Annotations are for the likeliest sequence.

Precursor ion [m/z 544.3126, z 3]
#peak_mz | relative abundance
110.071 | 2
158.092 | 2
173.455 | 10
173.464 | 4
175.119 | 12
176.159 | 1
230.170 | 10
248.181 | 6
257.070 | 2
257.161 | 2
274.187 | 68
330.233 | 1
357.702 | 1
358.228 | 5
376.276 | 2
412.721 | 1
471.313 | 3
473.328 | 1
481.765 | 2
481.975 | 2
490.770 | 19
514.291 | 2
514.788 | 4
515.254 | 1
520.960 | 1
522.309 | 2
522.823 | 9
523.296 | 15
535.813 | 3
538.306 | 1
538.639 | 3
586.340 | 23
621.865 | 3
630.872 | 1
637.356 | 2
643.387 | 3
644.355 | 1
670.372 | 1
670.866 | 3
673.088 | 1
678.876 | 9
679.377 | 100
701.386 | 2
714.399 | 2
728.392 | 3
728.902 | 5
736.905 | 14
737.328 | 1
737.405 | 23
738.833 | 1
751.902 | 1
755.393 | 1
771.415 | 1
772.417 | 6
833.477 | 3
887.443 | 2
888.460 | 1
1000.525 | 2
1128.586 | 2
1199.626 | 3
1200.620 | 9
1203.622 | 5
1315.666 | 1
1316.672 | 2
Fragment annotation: y1 at 175.119, y2 at 274.187, y7^2+ at 523.296, y9^2+ at 637.356, b1 at 358.228, b2 at 471.313, b3 at 586.340, b4 at 714.399, b5 at 771.415, b7^2+ at 621.865, b8^2+ at 679.377, y1-NH3 at 158.092, y2-NH3 at 257.161, y7-H2O^2+ at 514.291, y7-NH3^2+ at 514.788, b8-H2O^2+ at 670.372, b8-NH3^2+ at 670.866, a1 at 330.233, precursor-H2O^3+ at 538.306, precursor-NH3^3+ at 538.639, internal GNK(tmt)D at 644.355, cleaved tag at 230.170
Putative IDs:
1. (tmt)-QLDQGNK(tmt)DVR	secure, 99%
Mods: a TMT 6/10/11-plex tag on the N-terminus and a TMT 6/10/11-plex tag on K7 | Elemental formula: C63[13C]8H121N19[15N]2O22 | Intensity explained: 61% | Source protein: Spartin (SPART, Q8N0X7) | Species: Homo sapiens | Neutral mass: 1629.916 Da | Order not shown by the fragments: N6-K7

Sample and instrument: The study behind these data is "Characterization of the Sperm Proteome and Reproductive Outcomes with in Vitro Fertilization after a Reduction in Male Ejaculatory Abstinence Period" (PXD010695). Material from Homo sapiens was analysed. Enzymatic digestion was performed using trypsin. Instrument: Orbitrap Fusion (fragmentation by HCD).